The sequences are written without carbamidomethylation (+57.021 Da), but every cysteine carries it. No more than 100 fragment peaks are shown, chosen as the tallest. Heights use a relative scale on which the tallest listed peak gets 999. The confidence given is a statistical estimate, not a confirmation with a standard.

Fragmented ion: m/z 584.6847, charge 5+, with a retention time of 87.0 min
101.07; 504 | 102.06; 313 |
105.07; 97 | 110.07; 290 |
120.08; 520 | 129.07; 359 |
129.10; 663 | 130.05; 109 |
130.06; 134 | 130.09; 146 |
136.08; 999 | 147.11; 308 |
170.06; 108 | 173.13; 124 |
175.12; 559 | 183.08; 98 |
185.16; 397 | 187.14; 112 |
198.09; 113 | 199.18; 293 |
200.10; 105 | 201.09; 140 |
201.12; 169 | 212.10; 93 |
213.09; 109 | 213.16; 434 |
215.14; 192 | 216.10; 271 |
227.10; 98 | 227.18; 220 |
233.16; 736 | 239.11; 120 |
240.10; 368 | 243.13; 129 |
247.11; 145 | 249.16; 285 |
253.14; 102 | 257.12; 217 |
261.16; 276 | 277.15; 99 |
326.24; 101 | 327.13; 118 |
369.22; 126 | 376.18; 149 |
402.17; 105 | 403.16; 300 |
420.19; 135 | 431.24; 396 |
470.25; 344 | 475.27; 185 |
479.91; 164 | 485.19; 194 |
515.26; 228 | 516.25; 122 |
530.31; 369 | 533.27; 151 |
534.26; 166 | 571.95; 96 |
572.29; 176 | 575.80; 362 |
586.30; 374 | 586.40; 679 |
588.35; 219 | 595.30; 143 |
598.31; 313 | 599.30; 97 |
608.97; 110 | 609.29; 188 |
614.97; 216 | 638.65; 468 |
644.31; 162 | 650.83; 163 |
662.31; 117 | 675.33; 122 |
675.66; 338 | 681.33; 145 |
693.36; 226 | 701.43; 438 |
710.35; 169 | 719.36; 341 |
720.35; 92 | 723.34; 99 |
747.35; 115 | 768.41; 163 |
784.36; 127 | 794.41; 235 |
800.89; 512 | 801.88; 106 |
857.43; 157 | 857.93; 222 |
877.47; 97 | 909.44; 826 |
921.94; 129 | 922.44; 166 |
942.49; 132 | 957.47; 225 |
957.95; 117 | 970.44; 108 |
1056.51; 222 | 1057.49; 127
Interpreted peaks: {"a_1": 101.07, "immonium E": 102.06, "immonium H": 110.07, "immonium F": 120.08, "immonium Y": 136.08, "y_1": 175.12, "y_5+++": 200.10, "b_2-H2O": 239.11, "b_2-NH3": 240.10, "b_2": 257.12, "b_3-H2O": 402.17, "b_3-NH3": 403.16, "b_3": 420.19, "y_4": 470.25, "y_12+++": 479.91, "b_4-H2O": 515.26, "b_4-NH3": 516.25, "b_4": 533.27, "y_13+++": 534.26, "y_14+++": 571.95, "y_14+++ isotope": 572.29, "y_5": 598.31, "y_15+++": 614.97, "y_16+++": 638.65, "b_5-H2O": 644.31, "y_11++": 650.83, "b_5": 662.31, "y_17+++": 681.33, "y_18+++": 710.35, "y_12++": 719.36, "y_7": 768.41, "y_13++": 800.89, "y_14++": 857.43, "y_14++ isotope": 857.93, "y_15++": 921.94, "y_15++ isotope": 922.44, "y_16++": 957.47, "y_18-NH3++": 1056.51}
ID: QQYIEQSQAEIYHNRFDAVQSAHR as its M+1 isotope - 90%
Modified residues: none | Chemical formula: C126H188N40O41 | Theoretical neutral mass: 2917.3856 Da | Source protein: Complex I assembly factor TIMMDC1, mitochondrial (TIMMDC1, Q9NPL8) | Residues: 102-125 | Precursor neutral mass: 2918.387 Da (M+1 peak)

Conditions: Taxon: Homo sapiens. Recorded for this sample: strain: primary erythroid progenitor (CFU-E) cells; material: whole cell lysate; clinical group: healthy donor; treatment: unstimulated, growth factor deprived; method: label-free LC-MS/MS, Q Exactive. Digestion: trypsin. Spectra were acquired by HCD fragmentation.